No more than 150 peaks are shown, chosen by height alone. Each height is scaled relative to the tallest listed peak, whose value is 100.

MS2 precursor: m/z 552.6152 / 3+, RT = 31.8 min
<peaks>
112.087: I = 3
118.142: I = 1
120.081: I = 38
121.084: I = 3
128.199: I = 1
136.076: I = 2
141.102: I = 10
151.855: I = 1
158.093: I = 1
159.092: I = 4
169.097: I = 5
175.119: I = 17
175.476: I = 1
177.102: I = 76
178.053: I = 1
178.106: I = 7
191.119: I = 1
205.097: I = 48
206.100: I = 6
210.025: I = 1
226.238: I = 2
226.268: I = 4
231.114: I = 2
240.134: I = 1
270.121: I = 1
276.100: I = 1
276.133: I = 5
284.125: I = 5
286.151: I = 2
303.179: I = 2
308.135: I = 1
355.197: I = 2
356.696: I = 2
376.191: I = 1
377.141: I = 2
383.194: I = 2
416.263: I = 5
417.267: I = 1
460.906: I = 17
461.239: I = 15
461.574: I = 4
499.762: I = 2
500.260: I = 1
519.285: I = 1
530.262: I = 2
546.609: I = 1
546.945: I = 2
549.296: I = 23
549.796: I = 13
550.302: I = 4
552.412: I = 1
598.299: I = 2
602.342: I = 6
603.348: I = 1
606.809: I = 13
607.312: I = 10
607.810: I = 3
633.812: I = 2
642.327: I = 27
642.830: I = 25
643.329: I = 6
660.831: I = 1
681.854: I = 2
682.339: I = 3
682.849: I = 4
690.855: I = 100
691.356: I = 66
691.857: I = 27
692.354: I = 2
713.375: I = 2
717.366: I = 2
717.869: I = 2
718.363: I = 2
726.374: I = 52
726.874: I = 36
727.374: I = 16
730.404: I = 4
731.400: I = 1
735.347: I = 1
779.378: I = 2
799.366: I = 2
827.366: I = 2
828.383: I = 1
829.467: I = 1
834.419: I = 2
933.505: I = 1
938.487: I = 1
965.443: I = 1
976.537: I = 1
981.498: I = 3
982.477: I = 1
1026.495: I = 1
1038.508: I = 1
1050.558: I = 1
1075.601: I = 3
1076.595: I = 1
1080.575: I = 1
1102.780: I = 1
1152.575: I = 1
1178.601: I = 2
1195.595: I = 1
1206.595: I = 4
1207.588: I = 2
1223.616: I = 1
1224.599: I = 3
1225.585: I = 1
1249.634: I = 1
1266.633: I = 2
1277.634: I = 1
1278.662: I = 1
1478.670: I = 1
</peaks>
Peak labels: imm. R-NH3 = 112.087, imm. F = 120.081, imm. F 13C = 121.084, int AP-CO = 141.102, y1-NH3 = 158.093, imm. W = 159.092, int AP = 169.097, y1 = 175.119, a2 = 177.102, a2 13C = 178.106, b2 = 205.097, b2 13C = 206.100, int APA = 240.134, b3 = 276.133, y2-NH3 = 286.151, y2 = 303.179, int APAD[+21.9819] = 377.141, y3 = 416.263, y3 13C = 417.267, y11+++ = 460.906, y11+++ 13C = 461.239, y11+++ 13C2 = 461.574, parent-H2O+++ = 546.609, parent-NH3+++ = 546.945, y9-NH3++ = 598.299, y4 = 602.342, y4 13C = 603.348, y9++ = 606.809, y9++ 13C = 607.312, y9++ 13C2 = 607.810, y10-NH3++ = 633.812, y10++ = 642.327, y10++ 13C = 642.830, y10++ 13C2 = 643.329, y11-H2O++ = 681.854, y11-NH3++ = 682.339, y11++ = 690.855, y11++ 13C = 691.356, y11++ 13C2 = 691.857, y11++ 13C3 = 692.354, y5-NH3 = 713.375, y12-H2O++ = 717.366, y12-NH3++ = 717.869, y12++ = 726.374, y12++ 13C = 726.874, y12++ 13C2 = 727.374, y5 = 730.404, b8 = 827.366, y6 = 829.467, y7 = 976.537, y8 = 1075.601, y8 13C = 1076.595, y9-NH3 = 1195.595, y10-NH3 = 1266.633
Putative peptide: GFAPADVFVQWLQR + a sodium ion in place of a proton (+21.982 Da) (site open) (confidence 0.90)
Measured neutral mass: 1654.824 Da

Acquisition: The protein sample was treated with trypsin for digestion. The mass spectrometer was Orbitrap Exploris 480.